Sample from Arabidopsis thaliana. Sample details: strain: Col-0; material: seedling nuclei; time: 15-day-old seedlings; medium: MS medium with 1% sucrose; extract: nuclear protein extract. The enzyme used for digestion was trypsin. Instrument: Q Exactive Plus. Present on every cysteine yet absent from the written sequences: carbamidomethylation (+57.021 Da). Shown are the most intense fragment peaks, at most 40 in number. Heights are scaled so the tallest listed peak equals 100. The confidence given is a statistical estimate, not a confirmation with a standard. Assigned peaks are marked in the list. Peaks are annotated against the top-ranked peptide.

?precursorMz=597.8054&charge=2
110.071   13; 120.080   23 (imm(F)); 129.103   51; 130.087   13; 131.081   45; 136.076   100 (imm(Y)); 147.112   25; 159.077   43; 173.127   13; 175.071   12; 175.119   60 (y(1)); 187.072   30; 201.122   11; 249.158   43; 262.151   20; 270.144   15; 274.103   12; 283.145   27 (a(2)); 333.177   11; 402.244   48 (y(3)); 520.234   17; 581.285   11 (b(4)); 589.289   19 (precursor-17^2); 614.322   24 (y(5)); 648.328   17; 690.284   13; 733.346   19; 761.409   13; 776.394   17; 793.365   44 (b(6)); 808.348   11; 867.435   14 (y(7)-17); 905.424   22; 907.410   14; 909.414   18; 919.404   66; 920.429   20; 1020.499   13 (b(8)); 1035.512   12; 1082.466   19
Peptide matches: {"YFNRPDVQR": "90%"}
Modifications: none
Elemental formula: C53H79N17O15
Share of listed intensity explained: 38%
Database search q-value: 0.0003
Residues the ladder does not order: Y1-R4, P5-D6, V7-Q8